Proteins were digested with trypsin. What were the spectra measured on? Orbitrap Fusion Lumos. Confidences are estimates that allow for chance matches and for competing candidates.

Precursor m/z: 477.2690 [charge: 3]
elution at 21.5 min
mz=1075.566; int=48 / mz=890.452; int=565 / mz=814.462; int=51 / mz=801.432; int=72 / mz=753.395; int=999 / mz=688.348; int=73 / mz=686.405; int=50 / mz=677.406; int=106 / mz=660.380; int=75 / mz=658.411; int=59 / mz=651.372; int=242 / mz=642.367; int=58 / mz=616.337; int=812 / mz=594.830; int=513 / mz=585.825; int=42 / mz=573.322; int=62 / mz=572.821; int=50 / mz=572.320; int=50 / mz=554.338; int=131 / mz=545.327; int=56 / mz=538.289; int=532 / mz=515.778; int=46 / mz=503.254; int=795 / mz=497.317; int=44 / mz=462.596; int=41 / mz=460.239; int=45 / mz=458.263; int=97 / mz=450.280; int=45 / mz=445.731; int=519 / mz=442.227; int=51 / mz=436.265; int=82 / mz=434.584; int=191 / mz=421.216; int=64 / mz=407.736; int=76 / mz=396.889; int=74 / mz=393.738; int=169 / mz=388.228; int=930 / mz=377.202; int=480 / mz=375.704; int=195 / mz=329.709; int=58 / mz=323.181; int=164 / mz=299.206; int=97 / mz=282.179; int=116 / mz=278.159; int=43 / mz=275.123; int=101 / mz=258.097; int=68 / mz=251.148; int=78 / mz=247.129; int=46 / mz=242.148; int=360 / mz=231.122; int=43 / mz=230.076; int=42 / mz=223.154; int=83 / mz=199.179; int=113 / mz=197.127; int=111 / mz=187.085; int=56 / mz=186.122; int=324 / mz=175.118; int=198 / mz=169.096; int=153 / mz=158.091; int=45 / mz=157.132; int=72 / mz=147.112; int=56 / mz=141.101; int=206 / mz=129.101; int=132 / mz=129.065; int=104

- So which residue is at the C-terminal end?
  R = arginine.

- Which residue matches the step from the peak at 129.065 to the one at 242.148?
  They sit 113.083 apart, and that matches leucine or isoleucine (L/I) (residue mass 113.084).

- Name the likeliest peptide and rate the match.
  GALLK(cam)HHLDGGVR
Confidence in the match: 0.90
Competing matches: none

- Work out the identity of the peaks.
  753.395: y7+
388.228: y4+
616.337: y6+
503.254: y5+
890.452: y8+
538.289: y9++
445.731: y8++
594.830: y10++
377.202: y7++
242.148: b3+
651.372: y11++
175.118: y1+
434.584: y11+++
323.181: int K(cam)H
677.406: b6+
129.065: b2+
275.123: int HH
458.263: y12+++
299.206: int LK(cam)
223.154: int HL-CO
436.265: int LK(cam)H
251.148: int HL
407.736: b7++
660.380: b6-NH3+
396.889: y10+++
573.322: int LK(cam)HH
642.367: y11-H2O++
814.462: b7+
1075.566: y9+
247.129: int HH-CO
158.091: y1-NH3+
460.239: int K(cam)HH
230.076: int DGG
585.825: y10-H2O++